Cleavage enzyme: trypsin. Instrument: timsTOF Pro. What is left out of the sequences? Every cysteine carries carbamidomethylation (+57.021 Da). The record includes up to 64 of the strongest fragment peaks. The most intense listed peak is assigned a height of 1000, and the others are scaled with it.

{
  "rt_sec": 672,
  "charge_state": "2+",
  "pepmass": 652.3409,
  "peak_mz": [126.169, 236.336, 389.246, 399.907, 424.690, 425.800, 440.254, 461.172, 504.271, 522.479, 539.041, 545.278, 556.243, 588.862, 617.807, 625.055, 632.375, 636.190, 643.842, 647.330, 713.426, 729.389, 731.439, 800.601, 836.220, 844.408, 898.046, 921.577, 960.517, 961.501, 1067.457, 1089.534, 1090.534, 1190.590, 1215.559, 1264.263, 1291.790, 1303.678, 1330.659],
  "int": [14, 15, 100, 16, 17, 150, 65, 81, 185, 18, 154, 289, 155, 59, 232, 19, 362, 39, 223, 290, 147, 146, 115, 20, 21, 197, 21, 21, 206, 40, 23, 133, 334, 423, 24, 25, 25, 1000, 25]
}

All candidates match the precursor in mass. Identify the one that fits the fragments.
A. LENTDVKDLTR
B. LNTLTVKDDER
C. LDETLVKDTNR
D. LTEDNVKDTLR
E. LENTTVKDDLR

Choose D, LTEDNVKDTLR. Matches among the b and y ions: 5 for A, 1 for B, 1 for C, 8 for D and 1 for E.

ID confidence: 99%
Peak identities: 389.246 -> y3+ | 504.271 -> y4+ | 545.278 -> y9++ | 632.375 -> y5+ | 643.842 -> prec-NH3++ | 713.426 -> y6-H2O+ | 731.439 -> y6+ | 960.517 -> y8+ | 1089.534 -> y9+ | 1190.590 -> y10+ | 1303.678 -> prec+